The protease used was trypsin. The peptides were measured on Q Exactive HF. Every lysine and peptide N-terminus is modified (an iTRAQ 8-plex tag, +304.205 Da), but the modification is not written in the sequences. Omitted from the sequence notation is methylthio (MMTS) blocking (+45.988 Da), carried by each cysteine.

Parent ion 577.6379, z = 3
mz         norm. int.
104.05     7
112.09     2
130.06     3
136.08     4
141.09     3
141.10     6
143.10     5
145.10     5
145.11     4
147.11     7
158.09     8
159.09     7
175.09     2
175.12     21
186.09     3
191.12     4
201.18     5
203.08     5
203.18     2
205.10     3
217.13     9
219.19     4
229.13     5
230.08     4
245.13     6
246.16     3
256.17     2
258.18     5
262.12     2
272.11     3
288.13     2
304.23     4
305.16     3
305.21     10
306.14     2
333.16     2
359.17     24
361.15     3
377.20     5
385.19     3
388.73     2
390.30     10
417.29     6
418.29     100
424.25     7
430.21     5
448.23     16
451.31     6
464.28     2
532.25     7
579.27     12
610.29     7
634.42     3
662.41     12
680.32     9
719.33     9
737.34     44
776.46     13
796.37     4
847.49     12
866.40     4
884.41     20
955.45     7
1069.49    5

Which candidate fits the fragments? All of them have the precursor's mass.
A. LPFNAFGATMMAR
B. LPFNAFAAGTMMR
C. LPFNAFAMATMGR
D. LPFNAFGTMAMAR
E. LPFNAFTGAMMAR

LPFNAFGTMAMAR, option D.

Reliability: near certain, 99%
Fragment assignments:
mz,ion
418.29,b1
737.34,y7
359.17,int PFN
175.12,y1
884.41,y8
448.23,y4
776.46,b4
662.41,b3
579.27,y5
847.49,b5
305.21,whole tag
390.30,a1
217.13,int PF-CO
719.33,y7-H2O
680.32,y6
158.09,y1-NH3
104.05,Imm-M
955.45,y9
245.13,int PF
229.13,y2-NH3
377.20,y3
1069.49,y10
203.08,int MA
430.21,int PFNA
866.40,y8-H2O
246.16,y2
361.15,int GTMA
186.09,int NA
634.42,a3
205.10,int FG
175.09,int MA-CO
333.16,int FNA
288.13,int FGT-H2O
112.09,Imm-R-NH3
306.14,int FGT
262.12,int FN